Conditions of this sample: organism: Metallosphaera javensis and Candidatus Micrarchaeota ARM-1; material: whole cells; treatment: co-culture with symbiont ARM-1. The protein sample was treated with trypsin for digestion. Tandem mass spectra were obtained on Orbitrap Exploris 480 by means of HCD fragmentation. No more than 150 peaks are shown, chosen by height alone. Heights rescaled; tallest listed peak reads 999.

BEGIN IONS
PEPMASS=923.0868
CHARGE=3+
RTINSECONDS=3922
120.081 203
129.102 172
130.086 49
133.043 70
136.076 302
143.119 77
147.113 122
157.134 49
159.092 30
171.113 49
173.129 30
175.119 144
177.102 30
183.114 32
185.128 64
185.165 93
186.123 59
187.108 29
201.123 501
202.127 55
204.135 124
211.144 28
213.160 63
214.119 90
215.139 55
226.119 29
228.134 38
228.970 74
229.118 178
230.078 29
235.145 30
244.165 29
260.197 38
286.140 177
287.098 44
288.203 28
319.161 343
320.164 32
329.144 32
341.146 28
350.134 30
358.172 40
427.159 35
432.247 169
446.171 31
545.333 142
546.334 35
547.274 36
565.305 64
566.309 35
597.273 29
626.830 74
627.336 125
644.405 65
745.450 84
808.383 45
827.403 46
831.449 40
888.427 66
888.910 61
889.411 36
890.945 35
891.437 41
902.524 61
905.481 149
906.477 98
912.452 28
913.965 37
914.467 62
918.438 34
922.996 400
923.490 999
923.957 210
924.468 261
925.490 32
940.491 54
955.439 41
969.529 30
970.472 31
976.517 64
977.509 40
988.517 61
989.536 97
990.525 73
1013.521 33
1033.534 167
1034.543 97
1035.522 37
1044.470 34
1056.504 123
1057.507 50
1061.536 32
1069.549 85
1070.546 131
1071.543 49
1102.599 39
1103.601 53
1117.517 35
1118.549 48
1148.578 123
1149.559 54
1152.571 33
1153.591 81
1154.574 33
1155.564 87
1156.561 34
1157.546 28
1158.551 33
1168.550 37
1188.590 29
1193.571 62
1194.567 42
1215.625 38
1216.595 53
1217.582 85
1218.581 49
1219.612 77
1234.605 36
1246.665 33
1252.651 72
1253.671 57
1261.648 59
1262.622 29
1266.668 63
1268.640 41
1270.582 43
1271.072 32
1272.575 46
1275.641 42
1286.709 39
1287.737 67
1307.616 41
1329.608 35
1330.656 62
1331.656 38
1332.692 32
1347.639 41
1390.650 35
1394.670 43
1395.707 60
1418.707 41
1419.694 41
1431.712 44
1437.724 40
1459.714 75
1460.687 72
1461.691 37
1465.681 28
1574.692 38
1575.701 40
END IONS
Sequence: DLGFTGVHIGC[+57.0215]DTSNC[+57.0215]GAC[+57.0215]TVLLN[+0.9840]GK
Chance of being right: 0.99
PTMs: carbamidomethylation on C11, carbamidomethylation on C16, carbamidomethylation on C19 and deamidation on N24
Mass error: -0.9 ppm
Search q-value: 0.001
Identified fragments:
y1 +K: 147.113
y2 +G: 204.135
y3 +N[+0.9840]: 319.161
y4 +L: 432.247
y5 +L: 545.333
y6 +V: 644.405
y7 +T: 745.450
y8 +C[+57.0215]: 905.481
y9 +A: 976.517
y10 +G: 1033.534
y11 +C[+57.0215]: 1193.571
y12 +N: 1307.616
y21++: 1117.517
b2 +DL: 229.118
b3 +G: 286.140
b8: 827.403
b9 +I: 940.491
b11 +GC[+57.0215]: 1157.546
b12 +D: 1272.575
b15 +TSN: 1574.692
y1-H2O: 129.102
y1-NH3: 130.086
y2-H2O: 186.123
y2-NH3: 187.108
a2: 201.123
int. IGC[+57.0215]D: 446.171
imm(F): 120.081
imm(C(cam)): 133.043
a2 isotope: 202.127
y3 isotope: 320.164
y5 isotope: 546.334
y8 isotope: 906.477
y10 isotope: 1034.543
b11 isotope: 1158.551
y11 isotope: 1194.567
b15 isotope: 1575.701